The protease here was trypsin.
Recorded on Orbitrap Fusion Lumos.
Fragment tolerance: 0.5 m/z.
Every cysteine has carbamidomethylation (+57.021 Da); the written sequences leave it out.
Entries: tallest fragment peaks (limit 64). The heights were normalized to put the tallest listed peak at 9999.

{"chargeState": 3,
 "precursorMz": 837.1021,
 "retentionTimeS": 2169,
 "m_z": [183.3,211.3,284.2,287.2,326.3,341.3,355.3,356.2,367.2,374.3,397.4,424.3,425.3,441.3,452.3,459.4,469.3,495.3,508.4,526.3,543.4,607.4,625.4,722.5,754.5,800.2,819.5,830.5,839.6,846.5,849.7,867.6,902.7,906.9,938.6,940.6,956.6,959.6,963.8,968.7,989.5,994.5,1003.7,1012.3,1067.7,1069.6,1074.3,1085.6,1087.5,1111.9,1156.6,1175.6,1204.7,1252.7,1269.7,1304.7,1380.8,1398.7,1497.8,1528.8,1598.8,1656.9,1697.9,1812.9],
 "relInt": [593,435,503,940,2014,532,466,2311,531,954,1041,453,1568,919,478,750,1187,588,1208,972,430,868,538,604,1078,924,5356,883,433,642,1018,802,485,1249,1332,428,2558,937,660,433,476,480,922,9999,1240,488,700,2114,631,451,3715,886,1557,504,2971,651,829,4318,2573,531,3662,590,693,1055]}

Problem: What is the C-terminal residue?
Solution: That is lysine (K).

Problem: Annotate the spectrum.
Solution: [(367.2, "y3"), (495.3, "y4"), (722.5, "y6"), (819.5, "y7"), (956.6, "y8"), (1085.6, "y9"), (543.4, "y9 2+"), (1156.6, "y10"), (1269.7, "y11"), (424.3, "y11 3+"), (1398.7, "y12"), (1497.8, "y13"), (1598.8, "y14"), (800.2, "y14 2+"), (1697.9, "y15"), (849.7, "y15 2+"), (1812.9, "y16"), (906.9, "y16 2+"), (963.8, "y17 2+"), (1012.3, "y18 2+"), (1204.7, "y22 2+"), (287.2, "b3"), (374.3, "b4"), (938.6, "y8-H2O"), (1067.7, "y9-H2O"), (1252.7, "y11-NH3"), (1380.8, "y12-H2O"), (356.2, "b4-H2O"), (469.3, "b5-H2O"), (994.5, "b10-H2O"), (459.4, "a5")]

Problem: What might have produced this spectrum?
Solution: TGQSIPIDVTVELAEHPNIQGYK
Assignment confidence: 99%

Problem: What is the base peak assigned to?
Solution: What appears at m/z 1012.3 is y18 2+, namely the last 18 residues (PIDVTVELAEHPNIQGYK), charge 2+.

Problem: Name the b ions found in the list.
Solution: b3 and b4.

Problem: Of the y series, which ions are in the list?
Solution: y3, y4, y6, y7, y8, y9, y10, y11, y12, y13, y14, y15, y16, y17, y18 and y22.

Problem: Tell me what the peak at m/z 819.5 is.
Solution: m/z 819.5, ion y7, the last 7 residues (PNIQGYK), charge 1+.